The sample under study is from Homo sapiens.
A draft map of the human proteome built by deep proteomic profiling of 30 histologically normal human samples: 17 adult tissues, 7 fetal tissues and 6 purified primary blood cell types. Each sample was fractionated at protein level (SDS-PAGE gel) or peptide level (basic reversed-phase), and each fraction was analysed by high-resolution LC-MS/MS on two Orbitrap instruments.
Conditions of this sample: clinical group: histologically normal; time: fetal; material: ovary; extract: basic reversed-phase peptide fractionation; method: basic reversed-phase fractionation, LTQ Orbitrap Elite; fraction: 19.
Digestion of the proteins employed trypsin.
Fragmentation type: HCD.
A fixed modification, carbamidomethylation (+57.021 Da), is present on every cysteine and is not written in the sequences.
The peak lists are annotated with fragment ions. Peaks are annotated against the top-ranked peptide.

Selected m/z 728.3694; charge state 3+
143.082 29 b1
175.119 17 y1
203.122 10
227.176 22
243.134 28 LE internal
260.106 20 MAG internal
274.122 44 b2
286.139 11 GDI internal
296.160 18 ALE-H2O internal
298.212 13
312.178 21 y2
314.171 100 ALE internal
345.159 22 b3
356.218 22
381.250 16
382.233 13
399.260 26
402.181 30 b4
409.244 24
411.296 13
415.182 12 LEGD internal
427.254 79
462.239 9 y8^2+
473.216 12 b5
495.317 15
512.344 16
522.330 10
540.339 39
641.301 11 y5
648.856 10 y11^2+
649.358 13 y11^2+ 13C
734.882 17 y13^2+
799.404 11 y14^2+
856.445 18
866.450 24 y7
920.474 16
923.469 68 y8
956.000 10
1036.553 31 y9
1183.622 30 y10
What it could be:
1) [+43.0058]-VMAGALEGDIFIGPKAEEHR (confidence 0.75)
2) [+43.0058]-VMAGALEGDLFIGPKAEEHR (confidence 0.25)
These differ only by I and L, which have the same mass.
Precursor neutral mass: 2182.086 Da